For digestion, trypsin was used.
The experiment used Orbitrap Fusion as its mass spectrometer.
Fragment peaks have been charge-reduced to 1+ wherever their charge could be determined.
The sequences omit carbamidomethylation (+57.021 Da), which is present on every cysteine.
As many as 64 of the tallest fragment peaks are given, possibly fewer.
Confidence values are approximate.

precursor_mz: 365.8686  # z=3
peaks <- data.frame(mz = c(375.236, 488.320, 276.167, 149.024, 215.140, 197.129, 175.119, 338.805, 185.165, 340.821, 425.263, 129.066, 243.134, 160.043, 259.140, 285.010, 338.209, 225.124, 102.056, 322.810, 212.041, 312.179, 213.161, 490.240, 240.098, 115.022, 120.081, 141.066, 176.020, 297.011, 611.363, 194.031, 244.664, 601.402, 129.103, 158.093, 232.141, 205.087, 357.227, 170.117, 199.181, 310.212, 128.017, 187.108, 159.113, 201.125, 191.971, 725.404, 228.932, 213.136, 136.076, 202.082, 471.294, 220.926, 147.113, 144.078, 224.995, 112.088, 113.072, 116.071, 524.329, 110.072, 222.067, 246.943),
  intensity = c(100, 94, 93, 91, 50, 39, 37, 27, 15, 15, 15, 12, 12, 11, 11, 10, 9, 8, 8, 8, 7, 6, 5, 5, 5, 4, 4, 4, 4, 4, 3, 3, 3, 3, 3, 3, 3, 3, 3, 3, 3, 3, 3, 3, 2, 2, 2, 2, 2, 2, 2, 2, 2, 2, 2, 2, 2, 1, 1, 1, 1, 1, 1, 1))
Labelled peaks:
| m/z | ion |
|---|---|
| 175.119 | y1 +R |
| 312.179 | y2 +H |
| 425.263 | y3 +L |
| 213.136 | y3 2+ |
| 524.329 | y4 +V |
| 611.363 | y5 +S |
| 725.404 | y6 +N |
| 158.093 | y1-NH3 |
| 240.098 | b2-H2O |
| 102.056 | a1 |
| 110.072 | immonium H |
| 112.088 | immonium R-NH3 |
Candidates:
#1 EQINSVLHR, 90%
Modified residues: none; Formula: C46H78N16O15; Monoisotopic mass: 1094.5833 Da; Share of listed intensity explained: 11%; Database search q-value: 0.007; Neutral mass: 1094.584 Da